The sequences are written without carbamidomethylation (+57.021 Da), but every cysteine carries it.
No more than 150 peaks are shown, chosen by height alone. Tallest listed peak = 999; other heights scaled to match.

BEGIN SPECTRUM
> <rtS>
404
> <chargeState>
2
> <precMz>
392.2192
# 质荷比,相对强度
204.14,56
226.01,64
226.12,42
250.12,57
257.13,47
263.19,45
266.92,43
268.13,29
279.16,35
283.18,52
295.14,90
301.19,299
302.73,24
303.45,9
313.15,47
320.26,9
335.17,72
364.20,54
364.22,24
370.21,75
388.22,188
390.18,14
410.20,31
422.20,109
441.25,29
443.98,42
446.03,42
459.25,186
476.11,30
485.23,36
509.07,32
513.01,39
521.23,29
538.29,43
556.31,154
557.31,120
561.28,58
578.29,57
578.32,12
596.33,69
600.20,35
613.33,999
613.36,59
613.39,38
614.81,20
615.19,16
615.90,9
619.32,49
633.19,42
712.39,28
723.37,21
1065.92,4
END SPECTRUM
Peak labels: 301.19 is y3, 388.22 is y4, 459.25 is y5, 556.31 is y6, 613.33 is y7, 712.39 is y8, 283.18 is y3-H2O, 441.25 is y5-H2O, 538.29 is y6-H2O, 619.32 is b8-H2O, 410.20 is int. PASPG
Peptide matches: {"AVGPASPGK": "very strong, 99%"}
Calculated mass: 782.4287 Da
Intensity explained: 54%
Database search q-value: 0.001
Termini: one end was not made by the enzyme

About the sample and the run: Organism(s): Bos taurus. The sample: strain: Holstein (donor dams); material: pooled embryos; setting: developed in vivo; time: 8-12 cell stage. Digest: trypsin. The data come from timsTOF Pro.